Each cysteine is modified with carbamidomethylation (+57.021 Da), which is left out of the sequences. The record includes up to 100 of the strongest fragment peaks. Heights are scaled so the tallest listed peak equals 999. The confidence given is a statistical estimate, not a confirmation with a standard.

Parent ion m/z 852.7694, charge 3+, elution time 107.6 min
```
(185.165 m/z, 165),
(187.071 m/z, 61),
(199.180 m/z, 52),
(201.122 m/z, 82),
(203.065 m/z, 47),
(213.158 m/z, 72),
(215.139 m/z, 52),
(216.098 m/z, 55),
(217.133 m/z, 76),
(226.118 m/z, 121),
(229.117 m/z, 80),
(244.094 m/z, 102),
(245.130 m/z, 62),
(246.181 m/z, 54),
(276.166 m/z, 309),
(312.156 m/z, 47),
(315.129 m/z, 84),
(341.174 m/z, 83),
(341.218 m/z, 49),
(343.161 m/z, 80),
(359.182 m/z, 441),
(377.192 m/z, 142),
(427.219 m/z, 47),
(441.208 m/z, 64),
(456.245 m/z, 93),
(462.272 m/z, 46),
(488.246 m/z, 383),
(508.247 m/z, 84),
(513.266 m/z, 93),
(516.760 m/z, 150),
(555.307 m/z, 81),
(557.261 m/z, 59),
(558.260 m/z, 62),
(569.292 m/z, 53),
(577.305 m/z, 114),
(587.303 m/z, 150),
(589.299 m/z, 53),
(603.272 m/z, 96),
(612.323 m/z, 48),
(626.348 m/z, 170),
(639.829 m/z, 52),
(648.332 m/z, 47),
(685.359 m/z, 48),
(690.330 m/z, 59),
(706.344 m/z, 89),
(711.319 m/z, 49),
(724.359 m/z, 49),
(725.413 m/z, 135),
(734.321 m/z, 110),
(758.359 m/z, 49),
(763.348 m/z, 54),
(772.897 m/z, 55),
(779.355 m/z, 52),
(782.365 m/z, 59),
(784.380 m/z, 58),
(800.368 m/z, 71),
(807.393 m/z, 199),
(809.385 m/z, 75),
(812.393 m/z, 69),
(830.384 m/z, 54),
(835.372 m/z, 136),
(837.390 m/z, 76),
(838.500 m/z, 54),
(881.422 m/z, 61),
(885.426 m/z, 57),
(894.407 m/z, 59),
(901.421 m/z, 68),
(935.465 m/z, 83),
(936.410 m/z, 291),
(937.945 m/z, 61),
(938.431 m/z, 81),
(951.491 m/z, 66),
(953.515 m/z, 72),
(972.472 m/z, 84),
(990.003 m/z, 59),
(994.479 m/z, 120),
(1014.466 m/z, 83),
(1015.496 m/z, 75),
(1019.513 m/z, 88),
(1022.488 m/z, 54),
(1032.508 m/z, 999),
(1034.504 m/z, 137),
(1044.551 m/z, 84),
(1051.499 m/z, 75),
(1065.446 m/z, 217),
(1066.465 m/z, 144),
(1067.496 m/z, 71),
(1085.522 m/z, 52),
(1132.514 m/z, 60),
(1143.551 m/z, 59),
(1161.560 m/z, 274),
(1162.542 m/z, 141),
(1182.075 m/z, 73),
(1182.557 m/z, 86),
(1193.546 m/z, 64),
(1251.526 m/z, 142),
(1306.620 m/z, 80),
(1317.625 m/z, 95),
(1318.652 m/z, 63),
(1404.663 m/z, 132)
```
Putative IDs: {"VLDGAVAVLDAQSGVEPQTETVW(ox)R": "more likely than not"}
Neutral mass: 2555.286 Da
Identified fragments:
y2 377.192
y4 577.305
y5 706.344
y6 807.393
y7 935.465
y8 1032.508
y8²⁺ 516.760
y9 1161.560
y11 1317.625
y12 1404.663
b2 213.158
b5 456.245
b6 555.307
b7 626.348
b8 725.413
b9 838.500
b10 953.515
y2-H2O 359.182
y8-NH3 1015.496
y8-NH3²⁺ 508.247
y9-H2O 1143.551
y13-NH3²⁺ 758.359
a2 185.165
int(DGA) 244.094
int(DAQ) 315.129
int(AVAV) 341.218
int(DGAV) 343.161

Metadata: In terms of species, the sample is from Bacillus atrophaeus ATCC 9372. Sample conditions: strain: ATCC 9372; material: spores; extract: SDS-PAGE single band, trypsin digest. Proteins were subjected to digestion with trypsin. The spectra were recorded on Q Exactive HF.